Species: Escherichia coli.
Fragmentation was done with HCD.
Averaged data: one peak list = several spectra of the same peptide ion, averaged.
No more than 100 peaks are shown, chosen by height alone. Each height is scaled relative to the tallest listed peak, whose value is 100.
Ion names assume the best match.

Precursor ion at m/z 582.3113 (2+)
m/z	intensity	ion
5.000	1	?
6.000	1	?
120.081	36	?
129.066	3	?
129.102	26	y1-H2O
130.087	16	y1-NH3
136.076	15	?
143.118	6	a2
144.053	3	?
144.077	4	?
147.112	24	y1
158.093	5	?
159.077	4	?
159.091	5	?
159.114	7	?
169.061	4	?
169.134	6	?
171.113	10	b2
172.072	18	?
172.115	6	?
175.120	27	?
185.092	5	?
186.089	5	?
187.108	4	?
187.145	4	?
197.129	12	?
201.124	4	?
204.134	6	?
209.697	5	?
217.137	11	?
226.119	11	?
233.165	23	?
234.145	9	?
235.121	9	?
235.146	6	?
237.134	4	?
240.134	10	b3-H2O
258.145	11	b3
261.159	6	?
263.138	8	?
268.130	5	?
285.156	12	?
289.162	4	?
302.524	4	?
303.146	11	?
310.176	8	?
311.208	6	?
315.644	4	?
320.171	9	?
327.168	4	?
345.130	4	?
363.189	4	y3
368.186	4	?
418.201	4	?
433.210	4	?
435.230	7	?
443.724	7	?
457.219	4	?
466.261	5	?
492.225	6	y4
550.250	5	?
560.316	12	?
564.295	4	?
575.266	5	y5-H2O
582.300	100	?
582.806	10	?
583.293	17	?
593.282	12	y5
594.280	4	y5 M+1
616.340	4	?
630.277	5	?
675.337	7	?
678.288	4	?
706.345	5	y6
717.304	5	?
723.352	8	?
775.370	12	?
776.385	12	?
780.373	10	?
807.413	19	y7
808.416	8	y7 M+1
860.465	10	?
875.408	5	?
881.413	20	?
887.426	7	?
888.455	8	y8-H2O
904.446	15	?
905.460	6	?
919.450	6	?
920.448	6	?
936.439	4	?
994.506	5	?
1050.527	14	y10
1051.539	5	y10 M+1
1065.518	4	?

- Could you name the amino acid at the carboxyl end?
  Lysine, i.e. K.

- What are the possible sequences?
  IGSVTITETDK - very strong

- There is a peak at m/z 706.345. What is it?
  The peak at m/z 706.345 comes from y6, that is, the last 6 residues (ITETDK), charge 1+.

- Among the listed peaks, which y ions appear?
  y1, y3, y4, y5, y6, y7 and y10.